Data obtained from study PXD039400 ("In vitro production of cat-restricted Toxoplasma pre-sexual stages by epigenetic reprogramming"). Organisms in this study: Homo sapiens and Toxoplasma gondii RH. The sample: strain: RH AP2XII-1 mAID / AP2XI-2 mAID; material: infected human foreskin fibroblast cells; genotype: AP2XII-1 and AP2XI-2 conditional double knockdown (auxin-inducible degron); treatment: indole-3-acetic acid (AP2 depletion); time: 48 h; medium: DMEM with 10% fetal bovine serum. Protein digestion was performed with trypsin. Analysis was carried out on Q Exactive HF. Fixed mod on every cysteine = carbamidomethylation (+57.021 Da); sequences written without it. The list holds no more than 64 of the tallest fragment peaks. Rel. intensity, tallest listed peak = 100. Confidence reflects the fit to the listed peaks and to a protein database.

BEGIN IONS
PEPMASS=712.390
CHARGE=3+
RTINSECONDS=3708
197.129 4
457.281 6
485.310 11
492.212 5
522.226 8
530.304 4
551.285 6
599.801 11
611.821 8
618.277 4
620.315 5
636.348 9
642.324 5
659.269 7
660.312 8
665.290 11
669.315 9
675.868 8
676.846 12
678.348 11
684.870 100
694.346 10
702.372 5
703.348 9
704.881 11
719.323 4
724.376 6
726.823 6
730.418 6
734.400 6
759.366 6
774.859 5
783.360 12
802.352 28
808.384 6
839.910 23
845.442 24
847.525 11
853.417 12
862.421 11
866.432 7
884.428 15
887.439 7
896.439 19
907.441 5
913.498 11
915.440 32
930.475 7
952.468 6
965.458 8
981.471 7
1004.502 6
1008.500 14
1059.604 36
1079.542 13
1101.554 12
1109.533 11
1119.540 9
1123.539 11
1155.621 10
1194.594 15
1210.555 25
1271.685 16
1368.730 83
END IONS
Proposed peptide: VSVEGPVVPPDPDHPKPQIK (90%)
Modified residues: none | Elemental formula: C97H155N25O29 | Share of listed intensity explained: 36% | Backbone bonds with an ion: 6 of 19 | Source protein: Emp24/gp25L/p24 family protein (BN1205_059970, B9Q7B8) | Precursor neutral mass: 2134.148 Da | Residues the ladder does not order: V1-V7, P10-D11, P12-D13, H14-K16, P17-K20
Annotation: 485.310 y4 | 530.304 y9²⁺ | 551.285 b6-H2O | 636.348 y11²⁺ | 675.868 y12-H2O²⁺ | 684.870 y12²⁺ | 734.400 y13²⁺ | 847.525 y7 | 1059.604 y9 | 1155.621 b12-H2O | 1271.685 y11 | 1368.730 y12